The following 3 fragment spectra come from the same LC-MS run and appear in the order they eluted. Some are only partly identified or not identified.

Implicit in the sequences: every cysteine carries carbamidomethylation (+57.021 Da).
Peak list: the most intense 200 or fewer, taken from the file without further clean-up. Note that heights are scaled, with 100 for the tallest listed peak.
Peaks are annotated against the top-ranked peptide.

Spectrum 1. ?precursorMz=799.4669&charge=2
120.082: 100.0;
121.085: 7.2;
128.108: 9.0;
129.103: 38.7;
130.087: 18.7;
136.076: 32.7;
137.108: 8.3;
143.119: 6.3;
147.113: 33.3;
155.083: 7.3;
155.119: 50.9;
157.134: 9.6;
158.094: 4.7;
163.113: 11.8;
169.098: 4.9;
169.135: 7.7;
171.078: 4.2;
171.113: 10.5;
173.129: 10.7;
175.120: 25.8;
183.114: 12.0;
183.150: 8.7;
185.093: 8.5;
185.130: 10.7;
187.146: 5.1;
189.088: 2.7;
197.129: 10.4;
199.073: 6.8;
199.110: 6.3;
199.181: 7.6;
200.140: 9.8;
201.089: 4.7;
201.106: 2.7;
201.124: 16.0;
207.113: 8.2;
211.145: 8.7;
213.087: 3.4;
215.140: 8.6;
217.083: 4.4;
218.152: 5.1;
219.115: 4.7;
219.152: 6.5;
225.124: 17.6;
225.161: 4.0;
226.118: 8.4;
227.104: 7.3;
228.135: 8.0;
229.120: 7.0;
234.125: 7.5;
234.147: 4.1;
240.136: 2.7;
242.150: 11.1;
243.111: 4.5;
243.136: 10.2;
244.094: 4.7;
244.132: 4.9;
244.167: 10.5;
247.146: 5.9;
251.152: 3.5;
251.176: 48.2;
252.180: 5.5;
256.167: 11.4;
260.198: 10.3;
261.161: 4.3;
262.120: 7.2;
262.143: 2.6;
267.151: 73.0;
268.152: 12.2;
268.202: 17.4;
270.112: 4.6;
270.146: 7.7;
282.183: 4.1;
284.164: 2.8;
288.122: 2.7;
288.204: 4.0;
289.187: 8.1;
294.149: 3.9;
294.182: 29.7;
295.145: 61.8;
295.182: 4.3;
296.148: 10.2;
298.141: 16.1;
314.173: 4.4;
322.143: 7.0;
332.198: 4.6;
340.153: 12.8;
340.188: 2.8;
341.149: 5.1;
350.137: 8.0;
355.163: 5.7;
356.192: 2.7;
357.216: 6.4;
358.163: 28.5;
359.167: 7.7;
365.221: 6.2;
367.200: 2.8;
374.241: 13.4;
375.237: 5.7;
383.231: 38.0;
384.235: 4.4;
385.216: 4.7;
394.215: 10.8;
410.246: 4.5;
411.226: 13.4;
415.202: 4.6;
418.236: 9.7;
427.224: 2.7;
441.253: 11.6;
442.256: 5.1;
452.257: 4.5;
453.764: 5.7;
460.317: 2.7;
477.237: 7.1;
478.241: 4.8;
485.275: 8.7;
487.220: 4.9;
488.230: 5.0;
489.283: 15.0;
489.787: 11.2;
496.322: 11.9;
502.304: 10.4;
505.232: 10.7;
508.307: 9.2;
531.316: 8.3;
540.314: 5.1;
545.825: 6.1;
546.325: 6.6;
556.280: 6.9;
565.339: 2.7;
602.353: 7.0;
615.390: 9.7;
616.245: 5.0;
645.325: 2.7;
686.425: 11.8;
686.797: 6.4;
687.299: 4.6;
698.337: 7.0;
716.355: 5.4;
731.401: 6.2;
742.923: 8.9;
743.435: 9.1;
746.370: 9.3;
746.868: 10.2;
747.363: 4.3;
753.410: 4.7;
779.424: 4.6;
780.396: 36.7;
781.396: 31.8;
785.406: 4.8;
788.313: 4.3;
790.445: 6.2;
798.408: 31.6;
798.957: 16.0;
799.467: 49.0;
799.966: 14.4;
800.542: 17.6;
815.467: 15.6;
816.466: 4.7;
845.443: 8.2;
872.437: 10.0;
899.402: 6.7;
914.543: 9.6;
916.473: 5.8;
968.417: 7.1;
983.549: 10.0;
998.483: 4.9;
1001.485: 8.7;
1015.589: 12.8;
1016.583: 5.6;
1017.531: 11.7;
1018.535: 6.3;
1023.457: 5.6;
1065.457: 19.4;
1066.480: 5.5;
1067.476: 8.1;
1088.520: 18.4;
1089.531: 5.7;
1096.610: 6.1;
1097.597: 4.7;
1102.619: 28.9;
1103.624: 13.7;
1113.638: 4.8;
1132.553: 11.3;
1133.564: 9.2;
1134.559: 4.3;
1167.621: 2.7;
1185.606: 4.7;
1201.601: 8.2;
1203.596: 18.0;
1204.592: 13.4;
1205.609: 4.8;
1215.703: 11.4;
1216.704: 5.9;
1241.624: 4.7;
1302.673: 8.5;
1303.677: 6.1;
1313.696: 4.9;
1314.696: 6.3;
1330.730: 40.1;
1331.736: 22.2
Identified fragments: [(129.10, "y1-H2O"), (130.09, "y1-NH3"), (147.11, "y1"), (251.18, "b2-NH3"), (252.18, "b2-NH3 isotope"), (260.20, "y2"), (268.20, "b2"), (314.17, "int(EAL)"), (357.22, "y3-NH3"), (365.22, "b3-H2O"), (374.24, "y3"), (383.23, "b3"), (384.24, "b3 isotope"), (485.28, "y4-NH3"), (496.32, "b4"), (502.30, "y4"), (540.31, "b10-NH3++"), (565.34, "b5-H2O"), (615.39, "y5"), (686.43, "y6"), (799.47, "p++"), (799.97, "p++ isotope"), (815.47, "y7"), (816.47, "y7 isotope"), (914.54, "y8"), (983.55, "b9"), (1015.59, "y9"), (1016.58, "y9 isotope"), (1102.62, "y10"), (1103.62, "y10 isotope"), (1215.70, "y11"), (1216.70, "y11 isotope"), (1313.70, "y12-NH3"), (1314.70, "y12-NH3 isotope"), (1330.73, "y12"), (1331.74, "y12 isotope")]
Best candidate: (+26)-IKDLSTVEALQNLK (prob. 60%)

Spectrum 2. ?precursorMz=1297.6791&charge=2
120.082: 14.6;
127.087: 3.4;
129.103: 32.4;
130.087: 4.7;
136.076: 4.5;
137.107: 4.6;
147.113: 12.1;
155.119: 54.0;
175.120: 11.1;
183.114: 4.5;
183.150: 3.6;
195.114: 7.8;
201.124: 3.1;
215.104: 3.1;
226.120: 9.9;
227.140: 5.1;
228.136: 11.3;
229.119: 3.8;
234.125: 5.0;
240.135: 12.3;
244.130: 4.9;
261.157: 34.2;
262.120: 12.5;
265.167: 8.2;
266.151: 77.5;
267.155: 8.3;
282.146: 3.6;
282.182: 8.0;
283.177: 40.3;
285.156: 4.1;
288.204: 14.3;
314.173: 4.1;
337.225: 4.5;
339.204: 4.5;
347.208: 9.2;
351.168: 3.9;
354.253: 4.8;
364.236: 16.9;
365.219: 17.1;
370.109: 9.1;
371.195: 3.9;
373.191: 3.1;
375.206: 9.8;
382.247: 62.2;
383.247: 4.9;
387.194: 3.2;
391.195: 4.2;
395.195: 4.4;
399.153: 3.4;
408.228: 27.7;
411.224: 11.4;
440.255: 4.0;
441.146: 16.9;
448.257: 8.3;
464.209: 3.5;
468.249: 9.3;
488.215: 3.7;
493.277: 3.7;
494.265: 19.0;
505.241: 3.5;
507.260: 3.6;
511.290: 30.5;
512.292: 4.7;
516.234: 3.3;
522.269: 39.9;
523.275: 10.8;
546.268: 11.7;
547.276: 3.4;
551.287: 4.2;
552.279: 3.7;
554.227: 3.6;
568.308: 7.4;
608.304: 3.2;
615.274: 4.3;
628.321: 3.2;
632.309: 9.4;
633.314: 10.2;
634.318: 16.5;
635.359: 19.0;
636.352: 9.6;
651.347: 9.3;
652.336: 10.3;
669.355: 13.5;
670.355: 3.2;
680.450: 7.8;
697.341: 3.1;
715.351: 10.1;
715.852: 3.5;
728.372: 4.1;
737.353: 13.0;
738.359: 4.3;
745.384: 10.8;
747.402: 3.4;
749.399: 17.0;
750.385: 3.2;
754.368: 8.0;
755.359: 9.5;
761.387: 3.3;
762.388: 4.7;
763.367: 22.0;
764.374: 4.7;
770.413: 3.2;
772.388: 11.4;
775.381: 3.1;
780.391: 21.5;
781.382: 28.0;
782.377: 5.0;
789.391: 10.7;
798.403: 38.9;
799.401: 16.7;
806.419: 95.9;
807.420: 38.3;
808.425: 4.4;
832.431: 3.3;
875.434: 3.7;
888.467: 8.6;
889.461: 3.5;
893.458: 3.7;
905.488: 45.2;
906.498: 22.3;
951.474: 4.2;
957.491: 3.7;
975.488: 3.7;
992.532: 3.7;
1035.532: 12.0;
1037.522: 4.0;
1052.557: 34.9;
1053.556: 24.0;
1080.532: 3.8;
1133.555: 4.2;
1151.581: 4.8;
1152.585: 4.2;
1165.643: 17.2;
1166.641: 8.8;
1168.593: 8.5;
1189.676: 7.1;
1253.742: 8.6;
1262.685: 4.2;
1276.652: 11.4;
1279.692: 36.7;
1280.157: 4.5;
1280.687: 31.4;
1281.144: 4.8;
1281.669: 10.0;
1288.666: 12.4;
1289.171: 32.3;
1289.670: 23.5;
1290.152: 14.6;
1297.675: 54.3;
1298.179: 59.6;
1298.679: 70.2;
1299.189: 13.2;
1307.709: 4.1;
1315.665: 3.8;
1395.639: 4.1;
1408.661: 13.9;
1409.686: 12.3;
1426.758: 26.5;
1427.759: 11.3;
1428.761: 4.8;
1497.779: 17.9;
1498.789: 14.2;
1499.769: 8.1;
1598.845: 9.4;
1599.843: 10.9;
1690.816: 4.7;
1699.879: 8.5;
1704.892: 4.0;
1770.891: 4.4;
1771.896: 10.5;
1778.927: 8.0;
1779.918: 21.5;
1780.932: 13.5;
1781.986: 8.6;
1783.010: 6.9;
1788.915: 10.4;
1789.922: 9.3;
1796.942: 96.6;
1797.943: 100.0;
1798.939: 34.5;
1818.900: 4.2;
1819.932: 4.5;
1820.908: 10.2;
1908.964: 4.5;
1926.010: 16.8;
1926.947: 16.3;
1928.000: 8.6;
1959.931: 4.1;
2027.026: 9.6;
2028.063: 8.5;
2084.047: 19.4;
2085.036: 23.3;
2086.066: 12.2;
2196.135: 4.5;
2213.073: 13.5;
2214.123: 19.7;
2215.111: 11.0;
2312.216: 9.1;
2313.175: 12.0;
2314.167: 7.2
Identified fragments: nothing assigned
Best candidate: unknown

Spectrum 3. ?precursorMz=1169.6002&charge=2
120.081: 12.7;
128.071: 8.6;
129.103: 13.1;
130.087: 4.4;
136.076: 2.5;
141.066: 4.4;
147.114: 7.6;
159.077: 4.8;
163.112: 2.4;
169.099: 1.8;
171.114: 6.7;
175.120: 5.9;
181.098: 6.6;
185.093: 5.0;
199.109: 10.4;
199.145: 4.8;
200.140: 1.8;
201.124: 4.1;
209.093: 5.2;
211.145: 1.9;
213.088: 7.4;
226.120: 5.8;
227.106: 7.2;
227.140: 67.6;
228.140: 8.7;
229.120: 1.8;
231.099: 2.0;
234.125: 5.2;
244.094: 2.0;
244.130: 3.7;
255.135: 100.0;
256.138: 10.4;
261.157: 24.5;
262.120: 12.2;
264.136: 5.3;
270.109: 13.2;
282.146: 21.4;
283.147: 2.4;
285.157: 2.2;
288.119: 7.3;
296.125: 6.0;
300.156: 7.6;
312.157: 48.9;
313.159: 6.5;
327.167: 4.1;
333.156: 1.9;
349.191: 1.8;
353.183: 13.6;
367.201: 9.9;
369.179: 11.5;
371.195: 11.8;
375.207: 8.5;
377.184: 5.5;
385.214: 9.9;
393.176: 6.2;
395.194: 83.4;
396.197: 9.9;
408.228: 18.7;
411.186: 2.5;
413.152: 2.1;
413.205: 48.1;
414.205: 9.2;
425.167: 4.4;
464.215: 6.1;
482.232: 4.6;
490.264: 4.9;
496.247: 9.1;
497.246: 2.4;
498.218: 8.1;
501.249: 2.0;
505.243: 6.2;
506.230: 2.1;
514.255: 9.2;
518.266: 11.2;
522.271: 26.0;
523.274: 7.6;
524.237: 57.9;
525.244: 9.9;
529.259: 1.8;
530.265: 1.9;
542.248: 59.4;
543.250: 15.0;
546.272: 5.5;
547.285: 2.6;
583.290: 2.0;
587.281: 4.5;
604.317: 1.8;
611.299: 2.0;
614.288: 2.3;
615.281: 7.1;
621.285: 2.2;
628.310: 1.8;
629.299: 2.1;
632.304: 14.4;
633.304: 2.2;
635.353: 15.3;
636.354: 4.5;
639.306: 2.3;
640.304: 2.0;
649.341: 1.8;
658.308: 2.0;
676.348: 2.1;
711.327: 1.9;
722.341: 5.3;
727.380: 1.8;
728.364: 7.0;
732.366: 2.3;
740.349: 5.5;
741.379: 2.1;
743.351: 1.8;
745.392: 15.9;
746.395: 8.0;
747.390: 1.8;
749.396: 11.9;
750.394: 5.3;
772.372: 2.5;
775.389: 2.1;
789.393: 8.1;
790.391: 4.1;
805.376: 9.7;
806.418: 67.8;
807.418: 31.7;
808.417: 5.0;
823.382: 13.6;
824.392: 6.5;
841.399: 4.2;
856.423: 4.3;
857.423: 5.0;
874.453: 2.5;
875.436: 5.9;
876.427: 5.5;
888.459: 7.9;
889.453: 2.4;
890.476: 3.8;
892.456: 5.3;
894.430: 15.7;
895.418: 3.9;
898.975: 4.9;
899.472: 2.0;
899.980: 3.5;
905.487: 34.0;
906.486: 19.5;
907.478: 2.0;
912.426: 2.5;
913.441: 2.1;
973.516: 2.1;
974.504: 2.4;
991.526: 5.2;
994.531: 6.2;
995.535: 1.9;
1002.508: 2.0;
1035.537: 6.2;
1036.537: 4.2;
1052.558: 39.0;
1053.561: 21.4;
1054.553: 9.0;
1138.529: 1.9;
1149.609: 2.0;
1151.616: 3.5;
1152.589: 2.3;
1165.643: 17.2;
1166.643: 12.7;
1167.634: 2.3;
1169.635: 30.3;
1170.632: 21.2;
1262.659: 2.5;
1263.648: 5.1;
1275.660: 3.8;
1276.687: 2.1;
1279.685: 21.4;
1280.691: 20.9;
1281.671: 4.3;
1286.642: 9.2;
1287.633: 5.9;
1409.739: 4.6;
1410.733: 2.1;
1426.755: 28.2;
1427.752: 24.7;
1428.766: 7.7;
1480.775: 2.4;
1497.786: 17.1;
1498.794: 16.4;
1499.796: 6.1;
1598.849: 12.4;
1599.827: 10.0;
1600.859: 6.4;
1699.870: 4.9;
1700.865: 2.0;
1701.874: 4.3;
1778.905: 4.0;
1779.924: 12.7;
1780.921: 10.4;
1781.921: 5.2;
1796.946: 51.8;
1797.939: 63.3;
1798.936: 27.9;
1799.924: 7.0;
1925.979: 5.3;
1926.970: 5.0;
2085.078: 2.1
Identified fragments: [(120.08, "imm F"), (129.10, "y1-H2O"), (130.09, "y1-NH3"), (141.07, "int(GT-H2O)"), (147.11, "y1"), (159.08, "int(GT)"), (171.11, "int(PT-CO)"), (181.10, "int(PT-H2O)"), (199.11, "int(PT)"), (213.09, "int(TE-H2O)"), (227.14, "a2"), (231.10, "int(TE)"), (234.13, "int(FN-CO)"), (244.13, "y2-NH3"), (255.14, "b2"), (256.14, "b2 isotope"), (261.16, "y2"), (262.12, "int(FN)"), (270.11, "int(EGT-H2O)"), (282.15, "int(PTT-H2O)"), (283.15, "int(PTT-H2O) isotope"), (285.16, "int(GNL)"), (288.12, "int(EGT)"), (300.16, "int(PTT)"), (312.16, "b3"), (313.16, "b3 isotope"), (333.16, "int(AFN)"), (371.20, "int(PTTA)"), (375.21, "int(FNL)"), (395.19, "b4-H2O"), (396.20, "b4-H2O isotope"), (408.23, "y3"), (413.21, "b4"), (414.21, "b4 isotope"), (505.24, "y4-NH3"), (514.26, "a5"), (518.27, "int(PTTAF)"), (522.27, "y4"), (523.27, "y4 isotope"), (524.24, "b5-H2O"), (525.24, "b5-H2O isotope"), (542.25, "b5"), (543.25, "b5 isotope"), (621.29, "b6-H2O"), (632.30, "int(PTTAFN)"), (633.30, "int(PTTAFN) isotope"), (635.35, "y5"), (636.35, "y5 isotope"), (639.31, "b6"), (722.34, "b7-H2O"), (732.37, "y6-NH3"), (740.35, "b7"), (749.40, "y6"), (750.39, "y6 isotope"), (789.39, "y7-NH3"), (790.39, "y7-NH3 isotope"), (806.42, "y7"), (807.42, "y7 isotope"), (808.42, "y7 2nd isotope"), (823.38, "b8-H2O"), (824.39, "b8-H2O isotope"), (841.40, "b8"), (888.46, "y8-NH3"), (894.43, "b9-H2O"), (898.98, "y16++"), (899.47, "y16++ isotope"), (899.98, "y16++ 2nd isotope"), (905.49, "y8"), (906.49, "y8 isotope"), (912.43, "b9"), (1035.54, "y9-NH3"), (1036.54, "y9-NH3 isotope"), (1052.56, "y9"), (1053.56, "y9 isotope"), (1165.64, "y10"), (1166.64, "y10 isotope"), (1262.66, "y11-NH3"), (1279.69, "y11"), (1280.69, "y11 isotope"), (1286.64, "b12"), (1409.74, "y12-NH3"), (1410.73, "y12-NH3 isotope"), (1426.76, "y12"), (1427.75, "y12 isotope"), (1428.77, "y12 2nd isotope"), (1480.78, "y13-NH3"), (1497.79, "y13"), (1498.79, "y13 isotope"), (1499.80, "y13 2nd isotope"), (1598.85, "y14"), (1779.92, "y16-NH3"), (1780.92, "y16-NH3 isotope"), (1781.92, "y16-NH3 2nd isotope"), (1796.95, "y16"), (1797.94, "y16 isotope"), (1798.94, "y16 2nd isotope"), (1925.98, "y17"), (1926.97, "y17 isotope")]
Best candidate: (+26)-VEGTEPTTAFNLFVGNLNFNK (prob. 90%)
Mods: an acetaldehyde adduct on the N-terminus | Bonds covered: 19 of 20

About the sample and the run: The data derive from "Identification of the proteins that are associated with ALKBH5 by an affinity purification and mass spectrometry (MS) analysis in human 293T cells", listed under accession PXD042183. The sample was sourced from Homo sapiens. Sample conditions: strain: HEK293T; material: nuclear extract; genotype: overexpression of HA-tagged ALKBH5; treatment: anti-HA affinity purification (bait HA-ALKBH5); medium: DMEM with 10% fetal bovine serum; extract: anti-HA immunoprecipitate, in-gel. Enzyme: trypsin. The peptide ions were fragmented by HCD; the mass spectrometer was Q Exactive.